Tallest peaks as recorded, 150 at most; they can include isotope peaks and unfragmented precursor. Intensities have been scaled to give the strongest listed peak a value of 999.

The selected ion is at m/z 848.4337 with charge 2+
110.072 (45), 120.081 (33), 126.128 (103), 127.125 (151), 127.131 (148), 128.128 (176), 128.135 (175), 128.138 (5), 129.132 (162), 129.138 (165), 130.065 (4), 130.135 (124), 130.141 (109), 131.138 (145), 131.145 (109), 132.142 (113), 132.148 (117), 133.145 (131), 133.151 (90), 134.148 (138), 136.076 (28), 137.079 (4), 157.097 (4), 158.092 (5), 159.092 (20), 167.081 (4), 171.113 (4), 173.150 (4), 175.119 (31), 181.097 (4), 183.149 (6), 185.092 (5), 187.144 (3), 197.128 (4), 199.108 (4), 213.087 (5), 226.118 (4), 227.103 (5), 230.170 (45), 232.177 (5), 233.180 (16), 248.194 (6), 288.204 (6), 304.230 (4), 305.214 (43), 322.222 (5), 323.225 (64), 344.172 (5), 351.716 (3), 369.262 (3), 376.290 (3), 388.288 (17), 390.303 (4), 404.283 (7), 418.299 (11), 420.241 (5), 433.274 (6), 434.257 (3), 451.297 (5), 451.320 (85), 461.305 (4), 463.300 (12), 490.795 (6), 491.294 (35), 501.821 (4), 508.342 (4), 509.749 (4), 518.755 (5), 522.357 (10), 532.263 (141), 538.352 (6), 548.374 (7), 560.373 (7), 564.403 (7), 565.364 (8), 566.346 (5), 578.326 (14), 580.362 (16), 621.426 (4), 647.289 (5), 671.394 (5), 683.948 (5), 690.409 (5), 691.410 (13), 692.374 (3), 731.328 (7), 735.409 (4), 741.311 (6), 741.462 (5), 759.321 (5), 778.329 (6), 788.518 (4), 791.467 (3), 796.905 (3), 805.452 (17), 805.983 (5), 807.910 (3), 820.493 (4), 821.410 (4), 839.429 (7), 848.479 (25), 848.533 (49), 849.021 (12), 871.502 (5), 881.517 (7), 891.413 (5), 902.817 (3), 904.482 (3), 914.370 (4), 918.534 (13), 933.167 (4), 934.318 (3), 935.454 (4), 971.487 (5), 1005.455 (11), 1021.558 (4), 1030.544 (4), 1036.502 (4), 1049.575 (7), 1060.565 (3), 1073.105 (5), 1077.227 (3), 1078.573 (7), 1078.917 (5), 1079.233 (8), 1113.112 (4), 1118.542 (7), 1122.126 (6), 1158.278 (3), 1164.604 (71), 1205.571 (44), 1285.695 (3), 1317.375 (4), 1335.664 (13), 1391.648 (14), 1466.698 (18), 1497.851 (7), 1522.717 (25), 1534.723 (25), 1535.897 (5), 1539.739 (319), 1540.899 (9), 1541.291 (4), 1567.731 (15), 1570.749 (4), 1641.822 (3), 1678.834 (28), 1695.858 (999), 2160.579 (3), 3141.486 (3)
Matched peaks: 175.119 y1; 532.263 y4; 647.289 y5; 778.329 y6; 891.413 y7; 1005.455 y8; 1118.542 y9; 1205.571 y10; 491.294 b1; 578.326 b2; 691.410 b3; 805.452 b4; 918.534 b5; 1049.575 b6; 1164.604 b7; 1335.664 b9; 158.092 y1-NH3; 344.172 y2-NH3; 463.300 a1; 839.429 p-H2O^2; 1695.858 p; 159.092 imm. W; 305.214 cleaved tag; 126.128 reporter ion; 127.125 reporter ion; 127.131 reporter ion; 128.128 reporter ion; 128.135 reporter ion; 128.138 reporter ion; 129.132 reporter ion; 129.138 reporter ion; 130.135 reporter ion; 130.141 reporter ion; 131.138 reporter ion; 131.145 reporter ion; 132.142 reporter ion; 132.148 reporter ion; 133.145 reporter ion; 133.151 reporter ion; 134.148 reporter ion
Best hit: [+304.2071]-WSLNLMDGNWR (99%)
Molecular formula: C70[13C]7H115N19[15N]2O20S; Precursor mass error: +0.3 ppm; Bond coverage: 9 of 10; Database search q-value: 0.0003; Protein match: Calpain-2 catalytic subunit (LOC103056946, A0A9F2NI13); Protein positions: 356-366; Measured neutral mass: 1694.853 Da

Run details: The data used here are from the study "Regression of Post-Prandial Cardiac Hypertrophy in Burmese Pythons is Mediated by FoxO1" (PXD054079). This sample is of Python bivittatus origin. Digestion of the proteins employed trypsin. Mass spectrometer: Q Exactive HF-X. Fragments with a clear isotope pattern were recalculated as singly charged ions.